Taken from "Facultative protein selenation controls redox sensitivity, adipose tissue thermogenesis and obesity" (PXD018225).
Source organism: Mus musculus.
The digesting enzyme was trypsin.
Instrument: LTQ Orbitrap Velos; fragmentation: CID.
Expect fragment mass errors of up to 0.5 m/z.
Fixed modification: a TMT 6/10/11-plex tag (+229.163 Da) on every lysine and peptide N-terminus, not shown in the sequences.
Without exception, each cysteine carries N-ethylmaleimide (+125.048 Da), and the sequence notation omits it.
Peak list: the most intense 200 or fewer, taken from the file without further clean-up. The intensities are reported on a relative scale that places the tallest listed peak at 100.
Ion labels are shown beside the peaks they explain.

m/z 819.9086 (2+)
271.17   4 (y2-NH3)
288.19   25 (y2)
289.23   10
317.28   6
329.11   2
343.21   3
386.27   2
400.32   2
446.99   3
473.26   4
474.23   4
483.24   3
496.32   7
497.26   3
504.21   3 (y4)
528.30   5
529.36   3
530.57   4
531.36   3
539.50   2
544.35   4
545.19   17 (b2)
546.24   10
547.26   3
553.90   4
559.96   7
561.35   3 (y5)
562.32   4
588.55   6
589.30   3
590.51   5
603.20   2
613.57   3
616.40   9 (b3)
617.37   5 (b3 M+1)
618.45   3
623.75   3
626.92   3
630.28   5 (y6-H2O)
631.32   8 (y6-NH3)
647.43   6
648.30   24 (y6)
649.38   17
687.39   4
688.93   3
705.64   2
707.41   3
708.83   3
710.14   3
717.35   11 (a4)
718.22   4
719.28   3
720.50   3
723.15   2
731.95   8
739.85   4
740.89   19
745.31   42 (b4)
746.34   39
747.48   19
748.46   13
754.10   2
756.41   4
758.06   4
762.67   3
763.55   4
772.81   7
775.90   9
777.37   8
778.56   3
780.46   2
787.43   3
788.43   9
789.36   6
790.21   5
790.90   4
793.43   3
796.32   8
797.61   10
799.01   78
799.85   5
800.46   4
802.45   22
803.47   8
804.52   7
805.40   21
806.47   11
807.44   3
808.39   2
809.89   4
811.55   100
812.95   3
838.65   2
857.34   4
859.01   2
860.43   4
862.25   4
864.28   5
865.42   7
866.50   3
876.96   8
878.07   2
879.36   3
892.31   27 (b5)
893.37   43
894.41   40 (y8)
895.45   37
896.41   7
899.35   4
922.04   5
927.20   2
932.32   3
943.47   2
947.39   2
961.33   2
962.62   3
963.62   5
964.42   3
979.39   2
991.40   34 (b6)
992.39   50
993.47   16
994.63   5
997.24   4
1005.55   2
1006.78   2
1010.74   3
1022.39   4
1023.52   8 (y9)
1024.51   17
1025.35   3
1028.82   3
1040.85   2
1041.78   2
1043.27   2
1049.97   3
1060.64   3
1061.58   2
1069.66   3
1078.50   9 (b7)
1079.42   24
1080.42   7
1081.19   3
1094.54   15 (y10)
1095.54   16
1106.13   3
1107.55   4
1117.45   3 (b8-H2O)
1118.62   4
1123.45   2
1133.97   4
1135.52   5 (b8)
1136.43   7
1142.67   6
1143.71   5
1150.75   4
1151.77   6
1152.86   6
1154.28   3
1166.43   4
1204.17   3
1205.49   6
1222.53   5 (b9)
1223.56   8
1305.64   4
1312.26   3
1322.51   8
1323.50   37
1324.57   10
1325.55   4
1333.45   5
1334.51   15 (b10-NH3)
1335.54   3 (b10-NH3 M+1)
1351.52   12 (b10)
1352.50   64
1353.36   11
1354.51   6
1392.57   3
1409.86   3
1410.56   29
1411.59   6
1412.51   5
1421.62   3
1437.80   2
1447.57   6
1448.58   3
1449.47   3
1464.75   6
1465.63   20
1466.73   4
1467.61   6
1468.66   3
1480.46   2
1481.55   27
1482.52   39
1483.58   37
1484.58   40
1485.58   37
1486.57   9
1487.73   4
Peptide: SCAEFVSGSQ(deam)LR - 90%
PTMs: deamidation on Q10 | Elemental formula: C67[13C]4H112N17[15N]O24S | Monoisotopic mass: 1637.7922 Da | Precursor error: +6.4 ppm | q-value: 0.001 | Source protein: ATP synthase peripheral stalk subunit d, mitochondrial (Atp5pd, Q9DCX2) | Residues: 100-111 | Order taken from the database: S1-C2, L11-R12